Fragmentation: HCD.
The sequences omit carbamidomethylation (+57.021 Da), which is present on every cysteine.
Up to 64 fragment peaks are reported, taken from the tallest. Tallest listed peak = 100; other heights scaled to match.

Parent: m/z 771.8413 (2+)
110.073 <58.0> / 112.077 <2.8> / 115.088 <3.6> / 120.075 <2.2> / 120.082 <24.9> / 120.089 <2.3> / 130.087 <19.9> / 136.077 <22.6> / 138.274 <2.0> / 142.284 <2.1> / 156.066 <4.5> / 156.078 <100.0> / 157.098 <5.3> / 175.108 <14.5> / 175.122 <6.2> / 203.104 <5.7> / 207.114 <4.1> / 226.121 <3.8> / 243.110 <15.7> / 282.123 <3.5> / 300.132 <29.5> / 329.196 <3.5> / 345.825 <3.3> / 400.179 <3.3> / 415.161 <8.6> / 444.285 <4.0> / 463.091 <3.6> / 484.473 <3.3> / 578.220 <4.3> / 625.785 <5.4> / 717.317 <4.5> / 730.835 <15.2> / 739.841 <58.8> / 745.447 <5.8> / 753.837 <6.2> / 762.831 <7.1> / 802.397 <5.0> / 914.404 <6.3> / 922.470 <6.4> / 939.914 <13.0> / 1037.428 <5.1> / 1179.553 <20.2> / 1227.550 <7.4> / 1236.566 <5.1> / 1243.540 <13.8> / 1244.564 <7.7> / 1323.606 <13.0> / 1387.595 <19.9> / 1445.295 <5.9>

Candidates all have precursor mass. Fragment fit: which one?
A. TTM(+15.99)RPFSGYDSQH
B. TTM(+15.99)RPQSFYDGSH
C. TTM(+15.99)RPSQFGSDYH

B
Looking at matched b and y ions, we get 4 for A, 9 for B and 5 for C.

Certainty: 99%
Marked peaks: 110.073 (immonium H), 120.082 (immonium F), 136.077 (immonium Y), 156.078 (y1), 175.108 (a2), 203.104 (b2), 226.121 (internal-PQ), 243.110 (y2), 282.123 (y3-H2O), 300.132 (y3), 415.161 (y4), 578.220 (y5), 739.841 (precursor-CH4SO^2), 762.831 (precursor-H2O^2), 1037.428 (y9), 1179.553 (b10-CH4SO), 1236.566 (b11-CH4SO), 1243.540 (b10), 1323.606 (b12-CH4SO), 1387.595 (b12)